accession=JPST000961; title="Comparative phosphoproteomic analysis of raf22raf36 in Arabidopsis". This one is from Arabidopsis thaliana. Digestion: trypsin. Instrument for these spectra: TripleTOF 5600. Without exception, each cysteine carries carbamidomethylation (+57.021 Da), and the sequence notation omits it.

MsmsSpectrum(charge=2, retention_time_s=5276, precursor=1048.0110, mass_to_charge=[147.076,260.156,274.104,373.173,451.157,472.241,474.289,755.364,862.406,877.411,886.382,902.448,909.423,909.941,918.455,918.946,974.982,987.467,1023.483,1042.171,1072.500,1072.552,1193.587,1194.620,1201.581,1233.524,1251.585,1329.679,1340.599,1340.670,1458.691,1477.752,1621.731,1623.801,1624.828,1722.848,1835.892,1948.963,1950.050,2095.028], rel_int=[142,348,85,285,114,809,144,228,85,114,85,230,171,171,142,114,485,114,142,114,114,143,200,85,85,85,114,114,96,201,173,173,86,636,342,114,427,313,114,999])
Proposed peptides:
* VSGEVPWFGIEQEYTLLQ (confidence 90%)
Mods: none; Molecular formula: C98H143N21O30; Calculated monoisotopic mass: 2094.0310 Da; Precursor mass error: -11.2 ppm; Backbone bonds with an ion: 10 of 17; Cleavage: one end was not made by the enzyme; Stretches of unproven order: V1-E4, P6-W7, G9-I10, Q12-E13, T15-L16
Assignments: y1 147.076 | y2 260.156 | internal-SGE 274.104 | b4 373.173 | b5 472.241 | y4 474.289 | b7 755.364 | b8 902.448 | y8 1023.483 | b10 1072.552 | y10 1193.587 | b11 1201.581 | y11 1340.670 | b13 1458.691 | b14 1621.731 | y13 1623.801 | y14 1722.848 | b16 1835.892 | b17 1948.963 | precursor 2095.028